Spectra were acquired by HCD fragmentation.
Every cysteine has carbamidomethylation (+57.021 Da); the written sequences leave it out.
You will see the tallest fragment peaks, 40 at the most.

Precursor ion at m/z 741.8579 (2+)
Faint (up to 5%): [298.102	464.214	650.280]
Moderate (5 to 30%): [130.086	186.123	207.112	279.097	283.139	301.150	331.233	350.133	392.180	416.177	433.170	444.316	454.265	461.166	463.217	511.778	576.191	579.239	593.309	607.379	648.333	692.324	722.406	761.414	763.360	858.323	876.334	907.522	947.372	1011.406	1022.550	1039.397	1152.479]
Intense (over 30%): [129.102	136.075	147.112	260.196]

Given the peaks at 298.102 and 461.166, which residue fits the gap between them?
Gap: 163.064 | Match: tyrosine (Y) | Residue mass: 163.063

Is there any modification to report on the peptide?
Yes, it bears cyclisation to pyroglutamate on the N-terminus.

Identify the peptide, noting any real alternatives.
  [-17.0265]-QDAYDGKDYIALK	near certain, 99%

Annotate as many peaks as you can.
129.10 is y1-H2O, 130.09 is y1-NH3, 136.08 is imm. Y, 147.11 is y1, 186.12 is GK internal, 260.20 is y2, 279.10 is YD internal, 298.10 is b3, 301.15 is DGK internal, 331.23 is y3, 350.13 is DAY internal, 392.18 is DYI internal, 416.18 is DGKD internal, 433.17 is a4, 444.32 is y4, 454.27 is y8^2+, 461.17 is b4, 463.22 is DYIA internal, 464.21 is YDGK internal, 511.78 is y9^2+, 576.19 is b5, 593.31 is y10^2+, 607.38 is y5, 722.41 is y6, 858.32 is b8-H2O, 876.33 is b8, 907.52 is y8, 1011.41 is a9, 1022.55 is y9, 1039.40 is b9, 1152.48 is b10

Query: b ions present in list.
b3, b4, b5, b8, b9 and b10.

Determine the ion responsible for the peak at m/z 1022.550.
Ion: y9. m/z: 1022.550. Corresponds to the last 9 residues (DGKDYIALK), charge 1+.

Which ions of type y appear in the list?
y1, y2, y3, y4, y5, y6, y8, y9 and y10.

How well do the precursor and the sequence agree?
Theory gives m/z 741.8592; the error is then -1.7 ppm.